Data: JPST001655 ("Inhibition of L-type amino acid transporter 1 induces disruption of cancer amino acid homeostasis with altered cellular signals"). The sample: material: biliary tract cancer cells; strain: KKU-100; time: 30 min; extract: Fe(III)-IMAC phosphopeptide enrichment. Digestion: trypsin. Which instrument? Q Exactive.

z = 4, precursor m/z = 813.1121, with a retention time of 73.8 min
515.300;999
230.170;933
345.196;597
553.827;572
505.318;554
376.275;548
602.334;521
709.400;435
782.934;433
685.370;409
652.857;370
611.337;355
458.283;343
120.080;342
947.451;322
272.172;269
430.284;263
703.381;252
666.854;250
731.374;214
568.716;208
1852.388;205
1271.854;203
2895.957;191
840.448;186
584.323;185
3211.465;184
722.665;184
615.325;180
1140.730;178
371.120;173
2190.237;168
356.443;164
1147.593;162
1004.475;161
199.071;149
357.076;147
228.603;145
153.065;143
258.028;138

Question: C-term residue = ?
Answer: Lysine (K)

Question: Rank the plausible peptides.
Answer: [TMT6plex]-DLGSTEDGDGT[Phospho]DDFLT[Phospho]DK[TMT6plex]EDEK[TMT6plex] (99%)

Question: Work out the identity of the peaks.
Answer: 120.080 imm(F), 230.170 tag ion, 345.196 b1, 376.275 y1, 430.284 a2, 458.283 b2, 505.318 y2, 515.300 b3, 553.827 y5++, 584.323 b4-H2O, 602.334 b4, 611.337 y6++, 652.857 y7-H3PO4++, 685.370 b5-H2O, 703.381 b5, 709.400 y8-H3PO4++, 731.374 y4-H2O, 782.934 y9-H3PO4++, 840.448 y10-H3PO4++, 947.451 b7, 1004.475 b8

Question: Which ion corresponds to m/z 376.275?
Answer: m/z 376.275 is y1: the last residue (K), charge 1+.

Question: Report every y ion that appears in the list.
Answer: y1, y2, y5 and y6.

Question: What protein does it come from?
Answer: Surfeit locus protein 2 (SURF2, Q15527), residues 180 to 201.

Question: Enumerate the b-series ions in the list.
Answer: b1, b2, b3, b4, b5, b7 and b8.